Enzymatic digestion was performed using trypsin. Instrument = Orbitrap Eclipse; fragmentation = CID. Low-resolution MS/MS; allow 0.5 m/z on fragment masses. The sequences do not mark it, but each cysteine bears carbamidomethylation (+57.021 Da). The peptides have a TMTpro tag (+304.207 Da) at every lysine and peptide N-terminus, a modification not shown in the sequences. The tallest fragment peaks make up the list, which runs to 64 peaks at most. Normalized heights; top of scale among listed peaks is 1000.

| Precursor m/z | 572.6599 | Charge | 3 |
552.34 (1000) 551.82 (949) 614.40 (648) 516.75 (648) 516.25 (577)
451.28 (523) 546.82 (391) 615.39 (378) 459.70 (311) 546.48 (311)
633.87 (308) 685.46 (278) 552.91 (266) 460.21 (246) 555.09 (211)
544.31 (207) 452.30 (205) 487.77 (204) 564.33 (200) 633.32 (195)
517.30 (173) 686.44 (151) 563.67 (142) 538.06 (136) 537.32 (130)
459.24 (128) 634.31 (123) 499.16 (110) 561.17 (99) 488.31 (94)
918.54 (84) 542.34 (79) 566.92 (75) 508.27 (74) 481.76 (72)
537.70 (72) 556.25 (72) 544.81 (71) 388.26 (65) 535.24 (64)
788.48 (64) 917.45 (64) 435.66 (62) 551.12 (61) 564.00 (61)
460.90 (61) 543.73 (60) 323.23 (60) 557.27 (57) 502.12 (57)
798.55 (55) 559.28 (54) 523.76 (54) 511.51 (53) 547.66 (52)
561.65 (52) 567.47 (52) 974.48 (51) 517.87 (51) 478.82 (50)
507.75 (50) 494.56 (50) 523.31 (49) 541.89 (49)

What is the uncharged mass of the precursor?
The m/z less the proton mass (1.00728), all multiplied by 3, is 1714.958 Da.

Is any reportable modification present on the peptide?
Modifications to report: none.

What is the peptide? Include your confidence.
MDGPNVLAYK
Est. probability: 99%
Alternative assignments: none close

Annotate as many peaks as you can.
y1: 451.28
y1 isotope: 452.30
b6++: 459.70
b7++: 516.75
a2: 523.31
b8++: 551.82
y7++: 555.09
y2: 614.40
b9++: 633.32
y3: 685.46
y3 isotope: 686.44
y4: 798.55
b6: 918.54

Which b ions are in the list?
b6, b7, b8 and b9.

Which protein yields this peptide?
Pyrrolo-quinoline quinone repeat domain-containing protein (KY5_3345c, A0A291QA52), residues 545 to 554.